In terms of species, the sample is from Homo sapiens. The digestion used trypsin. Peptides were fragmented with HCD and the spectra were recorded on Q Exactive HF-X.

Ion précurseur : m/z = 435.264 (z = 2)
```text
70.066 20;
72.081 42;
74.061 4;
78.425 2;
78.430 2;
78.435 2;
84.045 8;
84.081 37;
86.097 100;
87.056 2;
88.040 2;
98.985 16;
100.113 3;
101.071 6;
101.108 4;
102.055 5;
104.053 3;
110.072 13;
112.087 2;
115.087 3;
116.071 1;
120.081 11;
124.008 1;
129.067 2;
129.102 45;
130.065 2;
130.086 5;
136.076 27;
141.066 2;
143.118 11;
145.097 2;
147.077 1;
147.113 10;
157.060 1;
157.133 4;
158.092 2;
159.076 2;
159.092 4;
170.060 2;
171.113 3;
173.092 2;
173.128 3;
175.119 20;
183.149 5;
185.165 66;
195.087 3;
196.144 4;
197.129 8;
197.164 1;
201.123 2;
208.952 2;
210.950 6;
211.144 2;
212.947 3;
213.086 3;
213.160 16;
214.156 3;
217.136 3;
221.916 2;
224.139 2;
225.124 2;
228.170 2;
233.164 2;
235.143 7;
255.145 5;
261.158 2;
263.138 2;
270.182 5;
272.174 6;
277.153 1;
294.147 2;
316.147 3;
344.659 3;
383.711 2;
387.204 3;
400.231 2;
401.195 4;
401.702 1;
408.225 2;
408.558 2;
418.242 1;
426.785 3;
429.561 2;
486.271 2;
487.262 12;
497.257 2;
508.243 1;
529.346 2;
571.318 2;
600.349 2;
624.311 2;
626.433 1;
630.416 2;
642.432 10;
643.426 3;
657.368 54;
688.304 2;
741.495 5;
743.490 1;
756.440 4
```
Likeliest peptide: LVGISQPR, 0.99
PTMs: none
Molecular formula: C38H68N12O11
Share of listed intensity explained: 53%
Protein match: Tastin (TROAP, Q12815)
Protein positions: 82-89
Organism: Homo sapiens
Observed mass: 868.513 Da
Ions assigned: 175.119: y1, 272.174: y2, 400.231: y3, 487.262: y4, 600.349: y5, 657.368: y6, 756.440: y7, 213.160: b2, 270.182: b3, 158.092: y1-NH3, 255.145: y2-NH3, 185.165: a2, 143.118: internal-GI-CO, 171.113: internal-GI, 173.128: internal-IS-CO, 201.123: internal-IS, 70.066: imm P, 72.081: imm V, 84.045: imm Q-NH3, 86.097: imm L/I, 101.071: imm Q, 112.087: imm R-NH3